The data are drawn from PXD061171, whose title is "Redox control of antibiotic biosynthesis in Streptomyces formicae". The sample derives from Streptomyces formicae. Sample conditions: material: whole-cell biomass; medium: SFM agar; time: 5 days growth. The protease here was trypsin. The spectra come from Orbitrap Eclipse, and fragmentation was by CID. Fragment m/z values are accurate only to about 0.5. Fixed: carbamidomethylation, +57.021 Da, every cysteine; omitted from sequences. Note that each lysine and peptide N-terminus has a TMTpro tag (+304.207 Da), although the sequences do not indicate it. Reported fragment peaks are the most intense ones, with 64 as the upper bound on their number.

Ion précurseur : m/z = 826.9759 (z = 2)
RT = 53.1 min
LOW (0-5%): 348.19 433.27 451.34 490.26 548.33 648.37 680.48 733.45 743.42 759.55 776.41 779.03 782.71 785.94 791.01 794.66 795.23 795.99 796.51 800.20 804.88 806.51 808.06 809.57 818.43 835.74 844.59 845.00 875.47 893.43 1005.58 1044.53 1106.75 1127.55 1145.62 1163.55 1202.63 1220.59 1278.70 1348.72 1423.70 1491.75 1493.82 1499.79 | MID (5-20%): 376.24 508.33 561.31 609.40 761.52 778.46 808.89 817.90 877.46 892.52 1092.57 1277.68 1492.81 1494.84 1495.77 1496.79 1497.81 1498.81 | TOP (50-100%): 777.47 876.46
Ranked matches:
- AGGASIDPATGK (prob. 0.99)
Modified residues: only the fixed ones
Formula: C59[13C]14H123N15[15N]4O23
Monoisotopic mass: 1651.9390 Da
Error: -1.1 ppm
Matched intensity: 71%
Bond coverage: 10 of 11
Source protein: Multimodular transpeptidase-transglycosylase (KY5_3031, A0A291Q8L8)
Position in protein: 388-399
Neutral mass: 1651.937 Da
Order not fixed by the main ion series: P8-A9
Marked peaks:
- 777.47: y5
- 876.46: b7
- 892.52: y6
- 761.52: b6
- 877.46: b7+i
- 1277.68: y11
- 778.46: y5+i
- 609.40: y3
- 817.90: precursor-H2O(2+)
- 1092.57: y8
- 561.31: b4
- 508.33: y2
- 376.24: b1
- 1044.53: b9
- 648.37: b5
- 743.42: b6-H2O
- 759.55: y5-H2O
- 1005.58: y7
- 1127.55: b10-H2O
- 1220.59: y10
- 875.47: y6-NH3
- 490.26: b3
- 451.34: y1
- 1278.70: y11+i
- 893.43: y6+i